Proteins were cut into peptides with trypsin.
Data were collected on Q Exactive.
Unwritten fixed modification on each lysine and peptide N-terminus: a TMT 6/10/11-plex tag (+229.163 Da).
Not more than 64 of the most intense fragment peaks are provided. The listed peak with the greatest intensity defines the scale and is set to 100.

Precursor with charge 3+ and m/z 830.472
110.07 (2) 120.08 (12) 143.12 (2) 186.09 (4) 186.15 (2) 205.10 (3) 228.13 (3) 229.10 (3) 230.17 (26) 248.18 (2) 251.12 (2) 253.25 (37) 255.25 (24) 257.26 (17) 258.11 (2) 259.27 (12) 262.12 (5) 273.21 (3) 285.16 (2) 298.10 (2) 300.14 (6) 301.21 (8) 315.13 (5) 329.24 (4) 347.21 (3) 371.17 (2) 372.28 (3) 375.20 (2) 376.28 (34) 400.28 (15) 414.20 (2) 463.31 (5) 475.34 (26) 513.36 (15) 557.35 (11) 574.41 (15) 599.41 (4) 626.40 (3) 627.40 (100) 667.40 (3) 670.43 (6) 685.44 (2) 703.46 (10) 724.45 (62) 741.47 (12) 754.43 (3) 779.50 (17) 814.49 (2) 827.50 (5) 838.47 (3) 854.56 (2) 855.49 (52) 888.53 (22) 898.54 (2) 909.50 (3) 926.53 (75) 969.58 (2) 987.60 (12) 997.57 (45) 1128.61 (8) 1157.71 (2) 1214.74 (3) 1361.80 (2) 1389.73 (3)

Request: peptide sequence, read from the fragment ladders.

Converting the precursor at m/z 830.472 (3+) to neutral mass gives 2488.394 Da.

y series (read from the C-terminus; start 19.018, water plus a proton):
y1 376.28: +357.26 = K(+229.16)
y2 475.34: +99.06 = V
y3 574.41: +99.07 = V
y4 703.46: +129.05 = E
y6 888.53: +185.07 = a gap (could be A + N, or G + Q, in either order)
y7 987.60: +99.07 = V
y9 1157.71: +170.11 = a gap (could be A + V, or G + L/I, in either order)
y10 1214.74: +57.03 = G
y11 1361.80: +147.06 = F
From the final y ion to the full peptide (MH+): 1127.60 = a gap (residues unknown)

With a proton (1.007) as the starting point, the b ladder from the N-terminus reads:
b1 301.21: +300.20 = A with the terminal +229.16
b2 400.28: +99.07 = V
b3 513.36: +113.08 = L/I
b4 627.40: +114.04 = N
b5 724.45: +97.05 = P
b6 855.49: +131.04 = M
b7 926.53: +71.04 = A
b8 997.57: +71.04 = A
b9 1128.61: +131.04 = M
b(n) 1389.73: +261.12 = a gap (could be F + N, in either order)

From b 1389.73, y 1157.71 and the neutral mass: 57.03 = G
From b 1389.73, y 987.60 and the neutral mass: 113.08 = L/I

That gives AVLNPMAAMFGGLV{185.07}EVVK; these steps do not settle the rest. L is written for L/I.

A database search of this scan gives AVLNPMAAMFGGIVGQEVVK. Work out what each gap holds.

- GQ: calculated 185.080, observed 185.07
Calculated mass 2488.395 Da; observed 2488.394 Da.

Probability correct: 0.99
Fragment matches:
b4 627.40
b7 926.53
b5 724.45
b6 855.49
b8 997.57
y1 376.28
whole tag 230.17
y2 475.34
y6 888.53
b3 513.36
b2 400.28
y3 574.41
y7 987.60
Imm-F 120.08
y4 703.46
b9 1128.61
b1 301.21
int(PMA) 300.14
int(FGG) 262.12
int(GQE) 315.13
a6 827.50
int(GQ) 186.09
a4 599.41
a2 372.28
int(LN) 228.13
b7-NH3 909.50
int(FG) 205.10
y10 1214.74
b6-NH3 838.47
a1 273.21
b12 1389.73
int(PM) 229.10
a8 969.58
int(VGQE) 414.20
y5-NH3 814.49
int(VGQ) 285.16
y9 1157.71
y4-H2O 685.44
int(PMAA) 371.17
y11 1361.80
int(FGGI) 375.20
a7 898.54
int(QE) 258.11